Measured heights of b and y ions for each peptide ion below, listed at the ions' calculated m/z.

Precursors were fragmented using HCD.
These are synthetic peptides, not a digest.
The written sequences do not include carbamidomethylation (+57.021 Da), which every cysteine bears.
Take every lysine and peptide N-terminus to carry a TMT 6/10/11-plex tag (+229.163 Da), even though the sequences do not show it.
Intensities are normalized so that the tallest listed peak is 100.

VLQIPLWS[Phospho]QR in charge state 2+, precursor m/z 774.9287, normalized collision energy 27
(175.119, 26) (y1)
(303.178, 82) (y2)
(329.239, 59) (b1)
(442.323, 37) (b2)
(470.176, 6) (y3)
(570.381, 42) (b3)
(683.465, 100) (b4)
(866.392, 28) (y6)
(893.602, 13) (b6)
(1079.682, 8) (b7)

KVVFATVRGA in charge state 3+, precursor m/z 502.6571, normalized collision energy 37
(147.076, 16) (y2)
(294.218, 59) (b1(2+))
(303.178, 6) (y3)
(343.752, 72) (b2(2+))
(393.286, 69) (b3(2+))
(402.246, 6) (y4)
(466.820, 48) (b4(2+))
(502.339, 100) (b5(2+))
(552.863, 67) (b6(2+))
(574.331, 21) (y6)
(587.428, 5) (b1)
(602.397, 14) (b7(2+))
(686.497, 3) (b2)
(721.399, 40) (y7)
(785.565, 3) (b3)
(820.468, 21) (y8)
(919.536, 16) (y9)
(932.633, 1) (b4)
(1003.670, 2) (b5)
(1104.718, 1) (b6)

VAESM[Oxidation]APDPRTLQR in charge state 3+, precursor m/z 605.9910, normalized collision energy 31
(175.119, 3) (y1)
(329.239, 1) (b1)
(385.735, 100) (y6(2+))
(529.318, 2) (b3)
(616.350, 1) (b4)
(763.386, 1) (b5)
(821.427, 1) (b13(2+))
(834.423, 2) (b6)
(1046.503, 17) (b8)

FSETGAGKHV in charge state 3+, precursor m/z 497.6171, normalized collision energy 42
(255.145, 99) (y2)
(306.705, 7) (y3(2+))
(335.216, 12) (y4(2+))
(377.239, 58) (b1)
(399.245, 8) (y6(2+))
(464.271, 74) (b2)
(593.313, 100) (b3)
(612.403, 9) (y3)
(618.853, 71) (b8(2+))
(669.424, 24) (y4)
(694.361, 30) (b4)
(751.382, 57) (b5)
(797.483, 19) (y6)
(822.419, 20) (b6)
(879.441, 19) (b7)

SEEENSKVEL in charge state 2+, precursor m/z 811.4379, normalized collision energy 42
(317.202, 58) (b1)
(446.245, 67) (b2)
(575.287, 75) (b3)
(631.835, 100) (b7(2+))
(681.369, 36) (b8(2+))
(704.330, 79) (b4)
(717.471, 34) (y4)
(745.891, 36) (b9(2+))
(804.503, 32) (y5)
(818.373, 68) (b5)
(905.405, 51) (b6)
(918.546, 22) (y6)
(1047.588, 15) (y7)
(1176.631, 25) (y8)
(1305.674, 8) (y9)

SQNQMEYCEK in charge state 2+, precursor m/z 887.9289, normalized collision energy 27
(317.202, 50) (b1)
(376.276, 100) (y1)
(445.261, 33) (b2)
(505.318, 25) (y2)
(559.304, 42) (b3)
(665.349, 50) (y3)
(687.362, 25) (b4)
(818.403, 42) (b5)
(828.412, 75) (y4)
(947.445, 50) (b6)
(957.455, 25) (y5)
(1088.495, 25) (y6)
(1110.509, 17) (b7)
(1216.554, 17) (y7)
(1270.539, 17) (b8)
(1330.597, 17) (y8)
(1399.582, 25) (b9)

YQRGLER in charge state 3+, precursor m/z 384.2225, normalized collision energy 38
(175.119, 100) (y1)
(304.162, 35) (y2)
(315.688, 7) (y5(2+))
(339.200, 12) (b3(2+))
(367.711, 18) (b4(2+))
(379.717, 18) (y6(2+))
(393.234, 54) (b1)
(417.246, 17) (y3)
(424.253, 17) (b5(2+))
(474.267, 80) (y4)
(488.774, 26) (b6(2+))
(521.292, 28) (b2)

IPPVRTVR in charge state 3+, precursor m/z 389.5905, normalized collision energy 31
(175.119, 42) (y1)
(266.172, 2) (y4(2+))
(274.187, 4) (y2)
(315.706, 1) (y5(2+))
(343.254, 100) (b1)
(364.232, 6) (y6(2+))
(375.235, 26) (y3)
(396.768, 11) (b5(2+))
(412.759, 94) (y7(2+))
(440.307, 6) (b2)
(447.292, 10) (b6(2+))
(496.826, 9) (b7(2+))
(636.428, 4) (b4)
(727.457, 3) (y6)
(824.510, 7) (y7)

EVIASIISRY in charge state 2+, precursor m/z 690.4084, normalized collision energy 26
(359.213, 33) (b1)
(458.281, 33) (b2)
(538.298, 10) (y4)
(571.365, 27) (b3)
(599.871, 100) (b9(2+))
(642.402, 18) (b4)
(729.434, 20) (b5)
(738.414, 19) (y6)
(809.452, 33) (y7)
(842.518, 43) (b6)
(922.536, 46) (y8)
(955.603, 43) (b7)
(1021.604, 51) (y9)
(1042.635, 12) (b8)

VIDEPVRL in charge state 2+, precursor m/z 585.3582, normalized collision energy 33
(132.102, 1) (y1)
(288.203, 2) (y2)
(329.239, 19) (b1)
(442.323, 7) (b2)
(484.324, 41) (y4)
(519.811, 25) (b7(2+))
(557.350, 100) (b3)
(613.367, 82) (y5)
(686.392, 52) (b4)
(728.394, 7) (y6)
(783.445, 2) (b5)
(841.478, 17) (y7)
(882.513, 10) (b6)